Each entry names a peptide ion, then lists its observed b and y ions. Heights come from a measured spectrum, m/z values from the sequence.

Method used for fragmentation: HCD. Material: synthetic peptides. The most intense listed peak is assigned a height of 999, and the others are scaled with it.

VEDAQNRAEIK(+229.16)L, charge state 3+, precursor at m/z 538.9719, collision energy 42
132.102 191 y1
229.118 309 b2
344.145 132 b3
479.816 88 y6 2+
489.360 588 y2
536.837 132 y7 2+
600.867 191 y8 2+
602.444 294 y3
636.385 984 y9 2+
693.899 999 y10 2+
731.486 162 y4
742.407 44 b11 2+
758.420 661 y11 2+
802.524 250 y5

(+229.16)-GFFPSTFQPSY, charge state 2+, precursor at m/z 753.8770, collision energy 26
269.113 80 y2
366.166 529 y3
434.260 20 b2
494.225 30 y4
581.328 120 b3
765.413 50 b5
866.461 170 b6
926.425 10 y8
1013.529 190 b7
1141.588 999 b8

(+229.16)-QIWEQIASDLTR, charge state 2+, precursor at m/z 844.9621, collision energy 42
175.119 420 y1
276.167 80 y2
358.229 999 b1
389.251 619 y3
471.313 370 b2
504.278 40 y4
591.310 30 y5
657.392 130 b3
662.347 60 y6
775.431 40 y7
786.435 150 b4
903.489 60 y8
914.493 170 b5
1027.577 30 b6
1032.532 60 y9
1098.615 10 b7
1218.611 80 y10
1300.673 20 b9
1331.695 50 y11

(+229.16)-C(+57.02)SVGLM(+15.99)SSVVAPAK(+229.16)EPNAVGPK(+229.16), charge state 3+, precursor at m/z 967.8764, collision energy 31
376.276 333 y1
473.328 333 y2
530.350 666 y3
629.418 166 y4
783.474 999 y11 2+
818.993 500 y12 2+
911.551 833 y7
918.061 166 y14 2+
931.518 500 b14 2+
996.039 500 b15 2+
1040.594 166 y8
1186.640 166 b19 2+
1265.643 166 b10
1565.942 166 y11

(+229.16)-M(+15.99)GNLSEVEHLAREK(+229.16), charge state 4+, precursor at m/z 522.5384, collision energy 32
328.205 110 y6 3+
366.732 110 y4 2+
371.219 30 y7 3+
376.276 270 y1
377.206 60 b1
404.242 130 y8 3+
423.274 130 y5 2+
434.227 30 b2
447.256 30 y9 3+
476.267 150 y10 3+
491.803 519 y6 2+
505.318 60 y2
513.961 30 y11 3+
548.270 649 b3
556.325 789 y7 2+
605.859 859 y8 2+
661.354 390 b4
670.380 839 y9 2+
713.896 999 y10 2+
748.386 60 b5
770.438 90 y11 2+
877.429 150 b6
976.497 20 b7

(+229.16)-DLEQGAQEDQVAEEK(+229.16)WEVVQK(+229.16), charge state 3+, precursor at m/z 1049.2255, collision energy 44
345.197 999 b1
376.276 250 y1
458.281 320 b2
504.334 170 y2
587.324 470 b3
603.403 120 y3
702.471 60 y4
715.382 220 b4
772.404 260 b5
831.514 30 y5
843.441 140 b6
971.500 70 b7
1017.593 30 y6
1100.542 30 b8
1215.569 80 b9
1343.628 30 b10

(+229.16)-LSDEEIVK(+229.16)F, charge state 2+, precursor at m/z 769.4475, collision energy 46
343.254 470 b1
430.286 180 b2
523.344 330 y2
545.313 999 b3
622.413 170 y3
674.356 549 b4
735.497 50 y4
803.398 999 b5
864.539 30 y5
916.482 220 b6
993.582 20 y6
1015.551 50 b7
1195.641 10 y8